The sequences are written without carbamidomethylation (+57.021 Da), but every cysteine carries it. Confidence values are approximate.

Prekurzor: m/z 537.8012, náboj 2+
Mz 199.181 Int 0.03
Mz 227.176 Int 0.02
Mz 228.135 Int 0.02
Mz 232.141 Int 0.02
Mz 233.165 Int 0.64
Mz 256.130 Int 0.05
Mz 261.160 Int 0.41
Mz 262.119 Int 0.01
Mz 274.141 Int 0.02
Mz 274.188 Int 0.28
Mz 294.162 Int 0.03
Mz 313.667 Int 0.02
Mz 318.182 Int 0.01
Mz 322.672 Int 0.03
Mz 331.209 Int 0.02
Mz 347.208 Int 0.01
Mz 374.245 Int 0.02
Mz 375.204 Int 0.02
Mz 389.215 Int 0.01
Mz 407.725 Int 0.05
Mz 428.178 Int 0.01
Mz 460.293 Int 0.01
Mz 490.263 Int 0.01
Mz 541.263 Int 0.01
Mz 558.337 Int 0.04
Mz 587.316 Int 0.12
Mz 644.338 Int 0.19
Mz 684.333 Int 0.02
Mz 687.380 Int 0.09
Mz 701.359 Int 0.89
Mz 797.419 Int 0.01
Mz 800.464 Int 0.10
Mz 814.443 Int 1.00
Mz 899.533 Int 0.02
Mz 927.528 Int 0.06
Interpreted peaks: y(2) +VR = 274.188 | y(3) +D = 389.215 | y(4) +T = 490.263 | y(5) +P = 587.316 | y(5)^2+ = 294.162 | y(6) +G = 644.338 | y(6)^2+ = 322.672 | y(7) +G = 701.359 | y(8) +L = 814.443 | y(8)^2+ = 407.725 | y(9) +L = 927.528 | b(2) +FL = 261.160 | b(3) +L = 374.245 | y(6)-H2O^2+ = 313.667 | y(7)-NH3 = 684.333 | y(8)-NH3 = 797.419 | a(2) = 233.165 | internal LL-CO = 199.181 | internal LL = 227.176 | internal LGG = 228.135 | internal GPT = 256.130
Interpretation: FLLGGPTDVR
Chance of being right: 99%
Alternatives: nothing close
Explained intensity: 91%
Bonds covered: 8 of 9
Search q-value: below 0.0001
Protein: Putative mitochondrial outer membrane beta-barrel protein (CTHT_0046540, G0S9N6)
Location: 362-371
Species: Chaetomium thermophilum

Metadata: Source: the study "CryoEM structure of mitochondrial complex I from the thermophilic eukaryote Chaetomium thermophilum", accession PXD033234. The analysed material came from Thermochaetoides thermophila. Experimental condition: material: purified mitochondrial complex I. Digestion: trypsin. For these measurements the instrument was Orbitrap Fusion Lumos and fragmentation was done by HCD.